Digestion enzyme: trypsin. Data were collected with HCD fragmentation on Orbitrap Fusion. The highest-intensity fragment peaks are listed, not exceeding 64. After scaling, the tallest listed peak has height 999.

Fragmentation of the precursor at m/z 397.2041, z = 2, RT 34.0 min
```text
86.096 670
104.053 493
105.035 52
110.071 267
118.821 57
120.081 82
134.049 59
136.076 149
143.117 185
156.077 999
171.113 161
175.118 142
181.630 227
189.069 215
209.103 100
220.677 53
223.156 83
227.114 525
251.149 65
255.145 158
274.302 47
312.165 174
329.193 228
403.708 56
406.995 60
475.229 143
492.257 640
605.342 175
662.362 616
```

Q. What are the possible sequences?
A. MGIYGPR (0.99)

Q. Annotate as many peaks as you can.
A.
| m/z | ion |
|---|---|
| 86.096 | immonium L/I |
| 104.053 | immonium M |
| 136.076 | immonium Y |
| 143.117 | GI-CO internal |
| 171.113 | GI internal |
| 175.118 | y1 |
| 189.069 | b2 |
| 255.145 | y2-NH3 |
| 312.165 | y3-NH3 |
| 329.193 | y3 |
| 475.229 | y4-NH3 |
| 492.257 | y4 |
| 605.342 | y5 |
| 662.362 | y6 |

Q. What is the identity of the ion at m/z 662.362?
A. m/z 662.362 is due to y6, that is, the last 6 residues (GIYGPR), charge 1+.

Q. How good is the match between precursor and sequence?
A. Referenced to the computed m/z of 397.2049, the error is -2.0 ppm.

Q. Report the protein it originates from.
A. Sedoheptulose-1,7-bisphosphatase, chloroplastic (At3g55800, P46283), residues 216 to 222 (not unique: other genes encoding it, 1).

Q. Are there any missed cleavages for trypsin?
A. No missed sites.